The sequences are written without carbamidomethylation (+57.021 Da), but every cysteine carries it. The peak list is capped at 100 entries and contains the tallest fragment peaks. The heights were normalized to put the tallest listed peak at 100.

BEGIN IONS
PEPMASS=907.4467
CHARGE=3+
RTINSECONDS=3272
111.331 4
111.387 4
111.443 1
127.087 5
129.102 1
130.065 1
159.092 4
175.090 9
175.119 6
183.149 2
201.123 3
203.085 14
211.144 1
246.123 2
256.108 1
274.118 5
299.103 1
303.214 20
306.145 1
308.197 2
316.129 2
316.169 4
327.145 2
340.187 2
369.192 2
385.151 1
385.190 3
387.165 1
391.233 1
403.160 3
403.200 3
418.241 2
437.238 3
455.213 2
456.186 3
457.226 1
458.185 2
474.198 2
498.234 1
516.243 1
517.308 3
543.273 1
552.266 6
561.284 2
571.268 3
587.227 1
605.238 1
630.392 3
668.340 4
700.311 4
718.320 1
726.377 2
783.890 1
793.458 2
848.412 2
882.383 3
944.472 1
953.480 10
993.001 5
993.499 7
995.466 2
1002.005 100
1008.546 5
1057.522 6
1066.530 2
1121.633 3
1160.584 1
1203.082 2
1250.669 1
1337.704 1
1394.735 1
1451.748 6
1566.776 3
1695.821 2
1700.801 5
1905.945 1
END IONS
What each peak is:
  175.119 y1 +R
  303.214 y2 +K
  418.241 y3 +D
  517.308 y4 +V
  630.392 y5 +I
  793.458 y6 +Y
  1008.546 y8 +TN
  1121.633 y9 +I
  1250.669 y10 +E
  1337.704 y11 +S
  1394.735 y12 +G
  1451.748 y13 +G
  726.377 y13^2+
  1566.776 y14 +D
  783.890 y14^2+
  1695.821 y15 +E
  848.412 y15^2+
  1905.945 y17 +PL
  953.480 y17^2+
  1002.005 y18^2+ +P
  1066.530 y19^2+ +E
  1203.082 y21^2+ +SW
  203.085 b2 +AM
  316.169 b3 +L
  403.200 b4 +S
  718.320 b6 +WE
  944.472 y17-H2O^2+
  993.001 y18-H2O^2+
  993.499 y18-NH3^2+
  1057.522 y19-H2O^2+
  385.190 b4-H2O
  571.268 b5-H2O
  700.311 b6-H2O
  175.090 a2
  183.149 internal PL-CO
  201.123 internal LS
  211.144 internal PL
  246.123 internal SW-CO
  256.108 internal SW-H2O
  274.118 internal SW
  308.197 internal PPL
  316.129 internal WE
  340.187 internal PLE
  385.151 internal SWE-H2O
  403.160 internal SWE
  437.238 internal EPPL
  455.213 internal PLED
  516.243 internal LSWE
  552.266 internal PPLED
  159.092 immonium W
Possible peptides:
1. AMLSWEPPLEDGGSEITNYIVDKR (confident, 99%)
Modifications: none
Precursor mass error: +0.7 ppm
Cleavages seen: 20 of 23
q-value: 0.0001
Observed mass: 2719.318 Da
Residues the ladder does not order: A1-M2, P8-L9, T17-N18

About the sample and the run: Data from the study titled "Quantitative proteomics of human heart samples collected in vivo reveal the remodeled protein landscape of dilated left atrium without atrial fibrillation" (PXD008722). The sample was taken from Homo sapiens. The sample: material: right atrium biopsy; clinical group: mitral valve regurgitation; fraction: 8. enzyme=trypsin. Which instrument and fragmentation? Q Exactive and HCD.